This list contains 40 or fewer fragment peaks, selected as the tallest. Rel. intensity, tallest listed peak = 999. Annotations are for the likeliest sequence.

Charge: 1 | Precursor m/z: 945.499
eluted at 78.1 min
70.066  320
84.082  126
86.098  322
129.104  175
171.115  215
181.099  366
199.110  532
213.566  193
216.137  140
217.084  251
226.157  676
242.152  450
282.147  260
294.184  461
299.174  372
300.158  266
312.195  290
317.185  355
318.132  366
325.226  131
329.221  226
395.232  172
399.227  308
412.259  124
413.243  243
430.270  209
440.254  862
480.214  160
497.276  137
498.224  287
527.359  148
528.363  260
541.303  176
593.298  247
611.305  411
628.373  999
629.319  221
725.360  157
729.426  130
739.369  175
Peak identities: y6 (628.373) | internal PTLQ (440.254) | internal PTL-18 (294.184) | b6-18 (611.305) | y3-18 (299.174) | b3 (318.132) | y3 (317.185) | immonium L/I (86.098) | immonium P (70.066) | internal PTL (312.195) | b5-18 (498.224) | internal TPT (300.158) | internal TPT-18 (282.147) | b2 (217.084) | y4-17 (413.243) | b6 (629.319) | y2-18 (171.115) | y4 (430.270) | b7-18 (739.369) | internal PTLQG (497.276) | y7 (729.426) | y4-18 (412.259)
Proposed sequence: SETPTLQGL, very high, 99%
Modified residues: none; Theoretical neutral mass: 944.4815 Da; Bond coverage: 4 of 8; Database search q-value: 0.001; Protein's organism: Homo sapiens

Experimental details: Sample source (organism): Homo sapiens. HLA-I complexes immunoprecipitated with cross-linked W6/32 antibody from 10^8 cells, C18 desalting, iRT spike-in; Easy-nLC 1200 with 450 mm C18 column, 120 min gradient, Q Exactive HF-X, DDA Top20 and DIA. Experimental condition: strain: HAP1; material: cultured cells; extract: HLA class I immunopeptides (W6/32 immunoprecipitation). No digest: the peptides were measured without adding a protease. For these spectra the fragmentation method was HCD.